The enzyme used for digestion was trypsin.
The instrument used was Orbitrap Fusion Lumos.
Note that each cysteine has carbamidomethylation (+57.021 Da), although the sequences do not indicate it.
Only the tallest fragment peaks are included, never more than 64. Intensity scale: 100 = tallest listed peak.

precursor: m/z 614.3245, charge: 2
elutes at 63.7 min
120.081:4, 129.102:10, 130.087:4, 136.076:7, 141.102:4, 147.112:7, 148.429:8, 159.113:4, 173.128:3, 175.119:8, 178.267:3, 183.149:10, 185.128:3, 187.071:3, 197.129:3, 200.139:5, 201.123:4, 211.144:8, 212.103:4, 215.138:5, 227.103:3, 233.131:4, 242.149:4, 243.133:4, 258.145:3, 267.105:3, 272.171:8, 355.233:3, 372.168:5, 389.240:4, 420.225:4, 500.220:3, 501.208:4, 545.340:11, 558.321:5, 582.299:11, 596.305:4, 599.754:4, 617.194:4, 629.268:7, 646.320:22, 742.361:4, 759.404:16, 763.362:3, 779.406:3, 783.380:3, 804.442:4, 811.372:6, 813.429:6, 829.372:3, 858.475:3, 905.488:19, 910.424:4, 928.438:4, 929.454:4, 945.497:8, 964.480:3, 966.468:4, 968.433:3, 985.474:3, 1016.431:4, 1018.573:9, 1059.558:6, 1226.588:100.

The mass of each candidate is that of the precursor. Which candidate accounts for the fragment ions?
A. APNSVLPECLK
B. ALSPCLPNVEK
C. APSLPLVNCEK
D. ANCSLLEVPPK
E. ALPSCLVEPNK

Pick A, APNSVLPECLK. Matching b and y ions: 8 for A, 2 for B, 2 for C, 1 for D and 2 for E.

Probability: 99%
What each peak is:
- y1-H2O, 129.10
- y1-NH3, 130.09
- a2, 141.10
- y1, 147.11
- y3, 420.23
- y5, 646.32
- y6, 759.40
- y7, 858.48
- y8, 945.50
- b9, 968.43
- y9, 1059.56
Probably co-isolated: IPITSNTIIEK (2+), giving b2 211.14, y3 389.24, y7 804.44, y8 905.49, y9 1018.57